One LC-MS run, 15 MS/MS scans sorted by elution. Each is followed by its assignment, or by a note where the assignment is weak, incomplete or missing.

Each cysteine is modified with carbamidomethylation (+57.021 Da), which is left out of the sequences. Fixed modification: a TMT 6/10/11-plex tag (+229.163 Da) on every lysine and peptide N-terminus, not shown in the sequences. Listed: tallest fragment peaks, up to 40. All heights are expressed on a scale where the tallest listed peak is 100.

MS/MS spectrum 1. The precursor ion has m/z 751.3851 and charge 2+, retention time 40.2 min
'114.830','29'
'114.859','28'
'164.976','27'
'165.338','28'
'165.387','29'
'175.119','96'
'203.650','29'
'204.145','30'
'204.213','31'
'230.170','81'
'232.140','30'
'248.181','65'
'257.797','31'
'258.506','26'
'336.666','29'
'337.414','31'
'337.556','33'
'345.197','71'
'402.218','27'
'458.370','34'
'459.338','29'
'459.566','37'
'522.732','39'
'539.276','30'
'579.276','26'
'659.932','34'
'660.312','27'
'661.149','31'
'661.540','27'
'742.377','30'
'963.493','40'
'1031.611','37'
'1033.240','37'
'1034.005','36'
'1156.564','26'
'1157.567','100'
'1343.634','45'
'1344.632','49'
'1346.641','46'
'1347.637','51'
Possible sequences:
* DGHSESSNLIGR picked at isotope +1, 99%
Source protein: Bone morphogenetic protein 1 (Bmp1, P98063); Protein positions: 502-513
Matched peaks: y1 = 175.119, y2 = 232.140, b1 = 345.197, b2 = 402.218, b3 = 539.276, tag ion = 230.170

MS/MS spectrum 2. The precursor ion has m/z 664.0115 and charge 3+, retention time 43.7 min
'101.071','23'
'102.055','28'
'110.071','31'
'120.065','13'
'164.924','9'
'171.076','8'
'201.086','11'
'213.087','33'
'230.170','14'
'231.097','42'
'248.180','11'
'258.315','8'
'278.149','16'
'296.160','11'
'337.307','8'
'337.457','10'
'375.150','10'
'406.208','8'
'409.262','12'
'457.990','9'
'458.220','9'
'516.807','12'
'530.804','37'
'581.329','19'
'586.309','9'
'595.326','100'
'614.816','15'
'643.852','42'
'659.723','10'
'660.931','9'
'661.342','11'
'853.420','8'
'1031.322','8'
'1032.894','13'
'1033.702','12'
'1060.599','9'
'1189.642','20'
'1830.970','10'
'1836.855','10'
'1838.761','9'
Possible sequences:
* KTEGGEEPPTQGAET picked at isotope +1, 85%
Source protein: PHD and RING finger domain-containing protein 1 (Phrf1, A6H619); Protein positions: 1668-1682
Matched peaks: y1 = 120.065, b3 2+ = 409.262, b6 = 1060.599, b6 2+ = 530.804, b7 = 1189.642, b7 2+ = 595.326, b8 2+ = 643.852, y1-H2O = 102.055, y2-H2O = 231.097, internal-AE = 201.086, internal-PPT-H2O = 278.149, internal-PPT = 296.160, imm. Q = 101.071, tag ion = 230.170

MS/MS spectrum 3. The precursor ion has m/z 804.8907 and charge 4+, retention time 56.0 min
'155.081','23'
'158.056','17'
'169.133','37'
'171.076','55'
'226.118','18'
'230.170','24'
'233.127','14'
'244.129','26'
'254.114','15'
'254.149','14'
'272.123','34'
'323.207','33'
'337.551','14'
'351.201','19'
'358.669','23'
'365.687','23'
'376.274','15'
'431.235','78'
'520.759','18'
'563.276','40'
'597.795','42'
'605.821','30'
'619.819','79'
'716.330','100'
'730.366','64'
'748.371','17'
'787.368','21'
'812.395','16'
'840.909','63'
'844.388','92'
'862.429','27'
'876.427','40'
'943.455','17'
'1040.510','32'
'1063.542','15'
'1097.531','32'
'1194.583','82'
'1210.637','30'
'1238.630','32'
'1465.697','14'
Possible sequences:
* GDRGDP[Oxidation]GPAGLP[Oxidation]GSQGAP[Oxidation]GTPGPVGAP[Oxidation]GDAGQR, 35%
Matched peaks: y4 = 431.235, y7 = 716.330, y7 2+ = 358.669, y8 = 787.368, y9 = 844.388, y10 = 943.455, y11 = 1040.510, y11 2+ = 520.759, y12 = 1097.531, y13 = 1194.583, y13 2+ = 597.795, y16 = 1465.697, b5 = 730.366, b5 2+ = 365.687, b10 2+ = 563.276, b11 = 1238.630, b11 2+ = 619.819, b14 2+ = 748.371, b15 2+ = 812.395, b16 2+ = 840.909, b17 2+ = 876.427, a11 = 1210.637, internal-GP = 155.081, internal-P[Oxidation]G = 171.076, internal-GPA = 226.118, internal-P[Oxidation]GT-H2O = 254.114, internal-GPV = 254.149, internal-P[Oxidation]GT = 272.123, internal-PGPV = 351.201, tag ion = 230.170

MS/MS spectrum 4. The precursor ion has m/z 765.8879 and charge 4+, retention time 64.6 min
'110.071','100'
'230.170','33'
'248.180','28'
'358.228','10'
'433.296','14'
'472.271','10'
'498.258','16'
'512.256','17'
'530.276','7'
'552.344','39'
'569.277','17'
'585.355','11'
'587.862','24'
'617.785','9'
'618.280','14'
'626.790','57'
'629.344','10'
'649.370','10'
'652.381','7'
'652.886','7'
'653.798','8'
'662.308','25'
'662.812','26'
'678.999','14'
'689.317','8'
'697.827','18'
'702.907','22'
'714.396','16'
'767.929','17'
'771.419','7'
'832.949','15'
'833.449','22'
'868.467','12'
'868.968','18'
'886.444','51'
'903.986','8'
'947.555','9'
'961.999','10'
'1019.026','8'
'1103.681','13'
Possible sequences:
* QNLEGDHNDAAMETEAPKSEGK picked at isotope +2, 99%
Source protein: Heat shock 70 kDa protein 4L (Hspa4l, P48722); Protein positions: 501-522
Matched peaks: y2 = 433.296, y4 = 649.370, y6 = 1103.681, y6 2+ = 552.344, y7 2+ = 587.862, y8 2+ = 652.381, y9 2+ = 702.907, y11 2+ = 832.949, y12 2+ = 868.467, y13 2+ = 903.986, b1 = 358.228, b2 = 472.271, b3 = 585.355, b4 = 714.396, b5 = 771.419, b6 = 886.444, b7 2+ = 512.256, b8 2+ = 569.277, b9 2+ = 626.790, b10 2+ = 662.308, b11 2+ = 697.827, b9-H2O 2+ = 617.785, b9-NH3 2+ = 618.280, b10-NH3 2+ = 653.798, b11-NH3 2+ = 689.317, imm. H = 110.071, tag ion = 230.170, y8 2+ 13C = 652.886, b10 2+ 13C = 662.812, y11 2+ 13C = 833.449, y12 2+ 13C = 868.968

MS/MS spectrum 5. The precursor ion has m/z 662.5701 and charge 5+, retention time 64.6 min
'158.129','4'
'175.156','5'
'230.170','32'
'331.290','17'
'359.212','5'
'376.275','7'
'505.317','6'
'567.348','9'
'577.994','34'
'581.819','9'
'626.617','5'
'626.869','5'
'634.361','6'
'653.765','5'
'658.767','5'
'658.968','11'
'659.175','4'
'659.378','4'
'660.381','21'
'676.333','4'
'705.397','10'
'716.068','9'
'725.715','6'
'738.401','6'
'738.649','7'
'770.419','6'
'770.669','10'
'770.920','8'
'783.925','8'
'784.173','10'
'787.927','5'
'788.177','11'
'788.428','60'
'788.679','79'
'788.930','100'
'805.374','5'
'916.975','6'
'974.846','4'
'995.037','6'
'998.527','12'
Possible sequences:
* ESTEEKPKDAADGEAKAEEK picked at isotope +1, 99%
Source protein: Brain acid soluble protein 1 (Basp1, Q91XV3); Protein positions: 53-72
Matched peaks: y1 = 376.275, y2 = 505.317, y3 = 634.361, y4 = 705.397, y6 2+ = 567.348, y8 2+ = 660.381, y11 2+ = 788.930, y14 3+ = 716.068, b1 = 359.212, b4 = 676.333, b5 = 805.374, b6 2+ = 581.819, b9 3+ = 577.994, b12 2+ = 995.037, b14 3+ = 725.715, parent-H2O 5+ = 658.767, parent-NH3 5+ = 658.968, tag ion = 230.170

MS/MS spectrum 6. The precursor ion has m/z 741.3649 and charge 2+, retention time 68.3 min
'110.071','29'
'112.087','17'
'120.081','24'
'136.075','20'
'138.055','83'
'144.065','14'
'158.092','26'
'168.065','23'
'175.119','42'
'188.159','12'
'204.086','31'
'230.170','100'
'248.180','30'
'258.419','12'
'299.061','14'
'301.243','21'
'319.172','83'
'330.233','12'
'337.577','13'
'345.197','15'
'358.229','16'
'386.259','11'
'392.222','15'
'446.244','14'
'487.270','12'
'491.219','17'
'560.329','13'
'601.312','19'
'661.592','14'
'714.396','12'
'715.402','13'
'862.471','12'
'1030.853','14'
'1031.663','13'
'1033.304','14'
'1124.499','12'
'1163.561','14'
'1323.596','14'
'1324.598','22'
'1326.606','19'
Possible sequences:
* QENLFEGDSGR picked at isotope +1, 99%
Source protein: Tetratricopeptide repeat protein 27 (Ttc27, Q8CD92); Protein positions: 221-231
Matched peaks: y1 = 175.119, y3 = 319.172, y5 = 491.219, b1 = 358.229, b2 = 487.270, b3 = 601.312, b4 = 714.396, y1-NH3 = 158.092, a1 = 330.233, imm. R-NH3 = 112.087, imm. F = 120.081, tag ion = 230.170, b4 13C = 715.402

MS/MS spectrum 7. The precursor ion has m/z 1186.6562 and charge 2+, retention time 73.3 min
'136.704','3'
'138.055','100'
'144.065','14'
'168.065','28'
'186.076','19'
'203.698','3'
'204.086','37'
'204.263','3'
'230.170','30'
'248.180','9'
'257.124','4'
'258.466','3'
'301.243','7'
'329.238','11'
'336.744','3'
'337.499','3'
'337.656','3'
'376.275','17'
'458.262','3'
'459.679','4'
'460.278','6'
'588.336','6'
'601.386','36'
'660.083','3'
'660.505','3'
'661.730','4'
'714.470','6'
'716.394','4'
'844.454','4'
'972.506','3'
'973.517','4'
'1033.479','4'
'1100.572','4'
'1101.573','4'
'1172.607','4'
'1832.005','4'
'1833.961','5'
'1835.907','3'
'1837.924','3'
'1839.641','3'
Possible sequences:
* VMQQQQQATQQQLPQK picked at isotope +2, 98%
Matched peaks: y1 = 376.275, y3 = 601.386, y4 = 714.470, b1 = 329.238, b2 = 460.278, b3 = 588.336, b4 = 716.394, b5 = 844.454, b6 = 972.506, b7 = 1100.572, a1 = 301.243, tag ion = 230.170, b6 13C = 973.517, b7 13C = 1101.573

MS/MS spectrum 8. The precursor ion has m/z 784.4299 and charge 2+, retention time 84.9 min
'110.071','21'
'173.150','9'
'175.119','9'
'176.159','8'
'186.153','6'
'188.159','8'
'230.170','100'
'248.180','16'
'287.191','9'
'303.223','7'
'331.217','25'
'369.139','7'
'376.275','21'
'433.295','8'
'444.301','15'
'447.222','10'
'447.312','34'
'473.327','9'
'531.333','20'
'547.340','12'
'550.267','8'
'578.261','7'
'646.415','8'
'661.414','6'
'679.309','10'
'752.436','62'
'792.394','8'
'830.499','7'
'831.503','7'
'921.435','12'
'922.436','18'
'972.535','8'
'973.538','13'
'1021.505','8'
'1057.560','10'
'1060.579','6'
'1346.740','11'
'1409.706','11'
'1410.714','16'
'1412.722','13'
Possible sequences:
* GCMTLEVNGK picked at isotope +1, 90%
Source protein: Growth arrest-specific protein 6 (Gas6, Q61592); Protein positions: 638-647
Matched peaks: y1 = 376.275, y2 = 433.295, y3 = 547.340, b1 = 287.191, b2 = 447.222, b3 = 578.261, b4 = 679.309, b5 = 792.394, b6 = 921.435, a3 = 550.267, tag ion = 230.170, b6 13C = 922.436

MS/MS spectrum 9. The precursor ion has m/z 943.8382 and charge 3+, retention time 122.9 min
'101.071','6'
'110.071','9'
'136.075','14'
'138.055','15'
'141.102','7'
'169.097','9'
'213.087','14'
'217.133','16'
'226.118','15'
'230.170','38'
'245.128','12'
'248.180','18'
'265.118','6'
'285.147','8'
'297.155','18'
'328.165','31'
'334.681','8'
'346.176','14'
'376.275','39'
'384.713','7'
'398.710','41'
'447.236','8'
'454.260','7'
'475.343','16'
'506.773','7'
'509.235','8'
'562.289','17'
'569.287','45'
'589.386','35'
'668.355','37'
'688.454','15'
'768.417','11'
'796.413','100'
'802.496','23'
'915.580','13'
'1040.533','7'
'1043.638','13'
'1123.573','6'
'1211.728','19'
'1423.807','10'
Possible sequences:
* SHDVQPFTYTPDPAGALNVNVK picked at isotope +1, 99%
Source protein: MKIAA0827 protein (Nfat5, Q80TR0); Protein positions: 33-54
Matched peaks: y1 = 376.275, y2 = 475.343, y3 = 589.386, y4 = 688.454, y5 = 802.496, y6 = 915.580, y8 = 1043.638, y10 = 1211.728, y12 = 1423.807, b2 = 454.260, b3 = 569.287, b3 2+ = 285.147, b4 = 668.355, b4 2+ = 334.681, b5 = 796.413, b5 2+ = 398.710, b6 2+ = 447.236, b7 = 1040.533, b8-H2O = 1123.573, b8-H2O 2+ = 562.289, a5 = 768.417, internal-PA-CO = 141.102, internal-PA = 169.097, internal-PD = 213.087, internal-PF-CO = 217.133, internal-QP = 226.118, internal-PF = 245.128, internal-TY = 265.118, internal-PAGA = 297.155, internal-PFT-H2O = 328.165, internal-PFT = 346.176, internal-PFTY = 509.235, imm. Q = 101.071, imm. H = 110.071, imm. Y = 136.075, tag ion = 230.170

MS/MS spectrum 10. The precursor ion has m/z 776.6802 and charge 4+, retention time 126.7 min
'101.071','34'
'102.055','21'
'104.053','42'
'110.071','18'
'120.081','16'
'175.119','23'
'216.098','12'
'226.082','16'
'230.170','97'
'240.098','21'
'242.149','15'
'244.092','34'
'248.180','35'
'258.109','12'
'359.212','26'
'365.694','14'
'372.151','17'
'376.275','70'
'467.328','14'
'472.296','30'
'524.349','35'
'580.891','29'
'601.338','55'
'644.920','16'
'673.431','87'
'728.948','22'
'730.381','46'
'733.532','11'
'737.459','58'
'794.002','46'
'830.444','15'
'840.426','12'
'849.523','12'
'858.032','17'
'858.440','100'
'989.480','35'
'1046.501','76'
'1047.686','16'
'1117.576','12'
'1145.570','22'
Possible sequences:
* ELEEQMGVNEQLQGQLNSLKK picked at isotope +1, 95%
Source protein: Cingulin-like protein 1 (Cgnl1, Q6AW69); Protein positions: 1231-1251
Matched peaks: y1 = 376.275, y2 = 733.532, y4 2+ = 467.328, y5 = 1047.686, y5 2+ = 524.349, y6 2+ = 580.891, y7 2+ = 644.920, y8 2+ = 673.431, y9 2+ = 737.459, y10 2+ = 794.002, y11 2+ = 858.032, b1 = 359.212, b2 = 472.296, b3 = 601.338, b4 = 730.381, b5 = 858.440, b6 = 989.480, b7 = 1046.501, b8 = 1145.570, y9-NH3 2+ = 728.948, y11-NH3 2+ = 849.523, b5-H2O = 840.426, a5 = 830.444, a8 = 1117.576, internal-NE-CO = 216.098, internal-NE-H2O = 226.082, internal-EQ-H2O = 240.098, internal-QL = 242.149, internal-NE = 244.092, internal-EQ = 258.109, internal-NEQ = 372.151, imm. Q = 101.071, imm. E = 102.055, imm. M = 104.053, tag ion = 230.170

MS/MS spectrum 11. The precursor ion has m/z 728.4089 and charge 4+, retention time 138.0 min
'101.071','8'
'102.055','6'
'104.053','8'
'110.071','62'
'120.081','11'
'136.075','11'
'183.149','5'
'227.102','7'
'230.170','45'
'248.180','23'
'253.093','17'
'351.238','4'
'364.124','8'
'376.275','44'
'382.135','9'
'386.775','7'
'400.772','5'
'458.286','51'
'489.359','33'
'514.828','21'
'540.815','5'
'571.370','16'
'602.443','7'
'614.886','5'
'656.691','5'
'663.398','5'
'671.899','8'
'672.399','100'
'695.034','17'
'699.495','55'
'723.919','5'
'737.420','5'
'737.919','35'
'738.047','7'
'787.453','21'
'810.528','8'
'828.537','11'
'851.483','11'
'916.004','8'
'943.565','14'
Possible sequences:
* KNVDLLSDMVQEHDEPILK, 99%
Source protein: Nucleosome assembly protein 1-like 1 (Nap1l1, P28656); Protein positions: 176-194
Matched peaks: y1 = 376.275, y2 = 489.359, y3 = 602.443, y4 = 699.495, y5 = 828.537, y6 = 943.565, y7 2+ = 540.815, b2 2+ = 351.238, b3 2+ = 400.772, b4 2+ = 458.286, b5 2+ = 514.828, b6 2+ = 571.370, b7 2+ = 614.886, b8 2+ = 672.399, b9 2+ = 737.919, b10 2+ = 787.453, b11 2+ = 851.483, b12 2+ = 916.004, b13 3+ = 656.691, b14 3+ = 695.034, b15 3+ = 738.047, y5-H2O = 810.528, b8-H2O 2+ = 663.398, internal-EP = 227.102, internal-HD = 253.093, internal-EHD-H2O = 364.124, internal-EHD = 382.135, imm. Q = 101.071, imm. E = 102.055, imm. M = 104.053, imm. H = 110.071, tag ion = 230.170

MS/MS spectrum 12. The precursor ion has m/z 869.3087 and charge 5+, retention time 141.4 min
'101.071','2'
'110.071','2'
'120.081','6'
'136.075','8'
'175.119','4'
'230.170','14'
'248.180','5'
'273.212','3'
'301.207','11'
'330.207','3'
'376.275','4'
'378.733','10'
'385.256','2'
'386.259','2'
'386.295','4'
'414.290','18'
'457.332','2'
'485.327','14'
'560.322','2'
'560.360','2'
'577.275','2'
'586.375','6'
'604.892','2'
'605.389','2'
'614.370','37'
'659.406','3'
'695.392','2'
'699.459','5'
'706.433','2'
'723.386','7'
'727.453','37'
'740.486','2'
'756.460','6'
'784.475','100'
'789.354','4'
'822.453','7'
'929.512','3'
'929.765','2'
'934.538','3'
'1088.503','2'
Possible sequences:
* VSSGYVPPPVATPFVPKPSTKPAPGGTAPLPPWK picked at isotope +1, 60%
Matched peaks: y1 = 376.275, y3 = 659.406, y3 2+ = 330.207, y4 = 756.460, y4 2+ = 378.733, b4 = 560.322, b5 = 723.386, b6 = 822.453, a5 = 695.392, imm. F = 120.081, imm. Y = 136.075, tag ion = 230.170

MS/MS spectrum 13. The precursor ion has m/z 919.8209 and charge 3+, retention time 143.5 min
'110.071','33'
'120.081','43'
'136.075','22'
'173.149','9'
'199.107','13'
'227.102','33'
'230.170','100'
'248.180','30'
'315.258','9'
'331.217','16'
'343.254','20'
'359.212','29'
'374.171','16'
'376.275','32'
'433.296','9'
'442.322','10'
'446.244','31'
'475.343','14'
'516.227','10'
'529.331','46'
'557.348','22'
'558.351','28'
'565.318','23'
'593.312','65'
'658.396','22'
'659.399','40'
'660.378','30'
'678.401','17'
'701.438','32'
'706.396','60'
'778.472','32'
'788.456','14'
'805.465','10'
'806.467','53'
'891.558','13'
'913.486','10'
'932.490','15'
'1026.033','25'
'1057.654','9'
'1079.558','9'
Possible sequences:
* ESFLPEFVSGDFDSIRPEVK picked at isotope +1, 90%
Matched peaks: y1 = 376.275, y2 = 475.343, y4 = 701.438, y7 = 1057.654, y7 2+ = 529.331, y9 2+ = 660.378, y16 2+ = 1026.033, b1 = 359.212, b2 = 446.244, b3 = 593.312, b4 = 706.396, b6 = 932.490, b7 = 1079.558, a1 = 331.217, a3 = 565.318, a4 = 678.401, parent-H2O 3+ = 913.486, internal-PE-CO = 199.107, internal-PE = 227.102, internal-PEF = 374.171, imm. F = 120.081, tag ion = 230.170

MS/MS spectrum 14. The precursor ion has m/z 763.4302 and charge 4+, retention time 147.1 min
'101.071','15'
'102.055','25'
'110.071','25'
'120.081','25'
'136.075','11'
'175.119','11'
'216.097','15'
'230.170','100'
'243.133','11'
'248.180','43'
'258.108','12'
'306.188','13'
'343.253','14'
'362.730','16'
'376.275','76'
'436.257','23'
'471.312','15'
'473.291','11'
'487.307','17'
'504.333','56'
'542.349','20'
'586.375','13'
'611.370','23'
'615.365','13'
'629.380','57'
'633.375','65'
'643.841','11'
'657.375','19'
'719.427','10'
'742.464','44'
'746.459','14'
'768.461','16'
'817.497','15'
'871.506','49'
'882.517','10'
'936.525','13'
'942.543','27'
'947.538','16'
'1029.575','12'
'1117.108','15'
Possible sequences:
* LQASIEASQELDKVFDAIEQK picked at isotope +1, 99%
Source protein: Inverted formin-2 (Inf2, Q0GNC1); Protein positions: 902-922
Matched peaks: y1 = 376.275, y2 = 504.333, y3 = 633.375, y4 = 746.459, y5 = 817.497, y9 2+ = 768.461, y11 2+ = 882.517, b1 = 343.253, b2 = 471.312, b3 = 542.349, b4 = 629.380, b5 = 742.464, b6 = 871.506, b7 = 942.543, b8 = 1029.575, b13 2+ = 936.525, b16 2+ = 1117.108, y2-NH3 = 487.307, y3-H2O = 615.365, b4-H2O = 611.370, internal-SQ = 216.097, internal-IE = 243.133, internal-QE = 258.108, internal-DK = 473.291, internal-LDK = 586.375, internal-DKVF = 719.427, imm. Q = 101.071, imm. E = 102.055, imm. F = 120.081, tag ion = 230.170

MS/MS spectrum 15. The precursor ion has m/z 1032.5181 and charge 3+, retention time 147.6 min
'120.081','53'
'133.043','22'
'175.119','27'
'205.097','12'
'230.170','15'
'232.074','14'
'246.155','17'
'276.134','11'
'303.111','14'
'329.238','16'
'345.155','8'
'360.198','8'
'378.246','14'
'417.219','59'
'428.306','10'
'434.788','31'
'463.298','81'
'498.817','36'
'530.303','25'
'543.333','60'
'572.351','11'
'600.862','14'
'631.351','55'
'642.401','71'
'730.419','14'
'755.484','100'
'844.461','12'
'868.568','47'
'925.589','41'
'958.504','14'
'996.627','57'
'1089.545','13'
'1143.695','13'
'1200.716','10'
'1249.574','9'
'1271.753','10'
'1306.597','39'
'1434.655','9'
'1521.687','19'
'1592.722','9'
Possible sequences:
* VVDVILGAFGACAASQGCMNNVTLGNAR picked at isotope +1, 99%
Source protein: 5-oxoprolinase (Oplah, Q8K010); Protein positions: 1086-1113
Matched peaks: y1 = 175.119, y2 = 246.155, y3 = 360.198, y4 = 417.219, y5 = 530.303, y6 = 631.351, y7 = 730.419, y8 = 844.461, y9 = 958.504, y10 = 1089.545, y11 = 1249.574, y12 = 1306.597, y13 = 1434.655, y14 = 1521.687, y15 = 1592.722, b1 = 329.238, b2 = 428.306, b3 = 543.333, b4 = 642.401, b5 = 755.484, b6 = 868.568, b7 = 925.589, b8 = 996.627, b9 = 1143.695, b10 = 1200.716, b11 = 1271.753, internal-FG = 205.097, internal-AC = 232.074, internal-GAF = 276.134, internal-ACA = 303.111, imm. F = 120.081, imm. C(cam) = 133.043, tag ion = 230.170

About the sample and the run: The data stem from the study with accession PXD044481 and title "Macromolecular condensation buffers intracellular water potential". The biological material was derived from Mus musculus. Digestion enzyme: trypsin. Instrument and fragmentation method: Q Exactive, HCD.